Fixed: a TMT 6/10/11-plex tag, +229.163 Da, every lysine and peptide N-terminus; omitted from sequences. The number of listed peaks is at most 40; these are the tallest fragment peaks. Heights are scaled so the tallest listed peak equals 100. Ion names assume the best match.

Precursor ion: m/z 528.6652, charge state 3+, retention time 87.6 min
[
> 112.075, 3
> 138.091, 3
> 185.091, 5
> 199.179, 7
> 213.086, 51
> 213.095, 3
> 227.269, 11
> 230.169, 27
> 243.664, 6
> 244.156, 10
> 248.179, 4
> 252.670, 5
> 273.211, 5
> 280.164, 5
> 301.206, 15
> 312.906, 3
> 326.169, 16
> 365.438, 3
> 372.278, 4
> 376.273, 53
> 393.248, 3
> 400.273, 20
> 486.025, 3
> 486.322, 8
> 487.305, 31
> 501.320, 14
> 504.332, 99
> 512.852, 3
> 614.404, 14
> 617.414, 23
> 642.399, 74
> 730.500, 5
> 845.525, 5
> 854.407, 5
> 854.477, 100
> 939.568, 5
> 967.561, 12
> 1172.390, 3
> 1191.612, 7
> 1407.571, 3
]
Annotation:
- y_1 +K, 376.273
- y_2 +Q, 504.332
- y_2²⁺, 252.670
- y_3 +I, 617.414
- y_4 +L, 730.500
- y_5 +D, 845.525
- b_1 +A, 301.206
- b_2 +V, 400.273
- b_4 +EI, 642.399
- b_6 +PD, 854.477
- b_7 +L, 967.561
- y_2-H2O, 486.322
- y_2-NH3, 487.305
- y_2-NH3²⁺, 244.156
- a_1, 273.211
- a_2, 372.278
- a_3, 501.320
- a_4, 614.404
- a_7, 939.568
- int PD-CO, 185.091
- int PD, 213.086
- int IPD, 326.169
- tag ion, 230.169
Candidate: AVEIPDLIQK [99%]
Molecular formula: C67[13C]8H128N14[15N]2O20
Calculated monoisotopic mass: 1582.9700 Da
Protein: Ubiquitin-fold modifier-conjugating enzyme 1 (UFC1, Q9Y3C8)
Protein's organism: Homo sapiens
Specificity: one end was not made by the enzyme
Order not shown by the fragments: E3-I4

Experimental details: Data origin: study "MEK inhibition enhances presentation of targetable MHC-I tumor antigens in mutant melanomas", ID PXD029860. The material is from Homo sapiens. The study asks how MEK inhibition changes the repertoire of MHC-I-presented peptides in NRAS or BRAF mutant melanoma cell lines. Quantitative immunopeptidomics, with ubiquitination and protein expression profiling, compared MEK inhibitor-treated cells with controls to find upregulated tumor antigens that can then be targeted with pMHC-specific T cell engagers and antibody drug conjugates. Experimental condition: strain: SK-MEL-28; material: melanoma cells. Cleaved with trypsin. MS instrument: Orbitrap Exploris 480 | fragmentation: HCD.